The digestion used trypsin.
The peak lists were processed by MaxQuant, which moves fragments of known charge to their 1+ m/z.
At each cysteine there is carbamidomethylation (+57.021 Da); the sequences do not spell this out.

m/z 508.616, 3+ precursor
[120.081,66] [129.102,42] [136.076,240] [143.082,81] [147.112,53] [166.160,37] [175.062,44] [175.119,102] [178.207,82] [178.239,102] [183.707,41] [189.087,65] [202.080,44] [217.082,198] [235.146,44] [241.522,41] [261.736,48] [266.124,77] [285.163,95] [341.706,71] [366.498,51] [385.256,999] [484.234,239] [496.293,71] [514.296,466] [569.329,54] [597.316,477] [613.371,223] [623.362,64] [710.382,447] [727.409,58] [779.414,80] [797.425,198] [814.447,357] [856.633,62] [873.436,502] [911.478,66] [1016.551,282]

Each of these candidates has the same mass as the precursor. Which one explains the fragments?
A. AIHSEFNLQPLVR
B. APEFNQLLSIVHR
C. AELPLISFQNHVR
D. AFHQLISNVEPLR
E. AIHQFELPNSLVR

(D)

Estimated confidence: almost certain
Ions assigned:
mz,ion
120.081,imm F
175.119,y1
202.080,int. SN
266.124,int. HQ
385.256,y3
484.234,b4
496.293,y4-H2O
514.296,y4
597.316,b5
613.371,y5
710.382,y6-NH3
727.409,y6
779.414,b7-H2O
797.425,b7
814.447,y7
911.478,b8